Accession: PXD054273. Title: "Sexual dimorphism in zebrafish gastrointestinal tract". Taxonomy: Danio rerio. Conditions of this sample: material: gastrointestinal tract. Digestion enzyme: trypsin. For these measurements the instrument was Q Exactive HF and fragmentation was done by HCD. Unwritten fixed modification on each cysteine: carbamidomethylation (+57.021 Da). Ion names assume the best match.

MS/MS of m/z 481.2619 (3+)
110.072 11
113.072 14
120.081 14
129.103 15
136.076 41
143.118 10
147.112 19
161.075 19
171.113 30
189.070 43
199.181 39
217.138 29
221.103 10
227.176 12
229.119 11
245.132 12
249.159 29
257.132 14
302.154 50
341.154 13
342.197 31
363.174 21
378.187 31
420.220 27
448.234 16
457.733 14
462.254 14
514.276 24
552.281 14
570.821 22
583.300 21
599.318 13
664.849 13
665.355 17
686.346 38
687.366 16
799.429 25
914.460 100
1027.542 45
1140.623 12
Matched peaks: 147.112 [y1+] | 462.254 [y4+] | 599.318 [y5+] | 686.346 [y6+] | 799.429 [y7+] | 914.460 [y8+] | 457.733 [y8++] | 1027.542 [y9+] | 514.276 [y9++] | 1140.623 [y10+] | 570.821 [y10++] | 664.849 [y12++] | 171.113 [b2+] | 302.154 [b3+] | 129.103 [y1-H2O+] | 143.118 [a2+] | 161.075 [internal-GM-CO] | 189.070 [internal-GM] | 199.181 [internal-LI-CO] | 217.138 [internal-ML-CO] | 227.176 [internal-LI] | 229.119 [internal-ID] | 245.132 [internal-ML] | 110.072 [imm H] | 665.355 [y12++ 13C]
Peptide call: IGMLIDLSHVSEK [0.99]
Theoretical neutral mass: 1440.7647 Da; Precursor mass error: -0.5 ppm; Share of listed intensity explained: 67%; Bonds covered: 10 of 12; Order taken from the database: V10-E12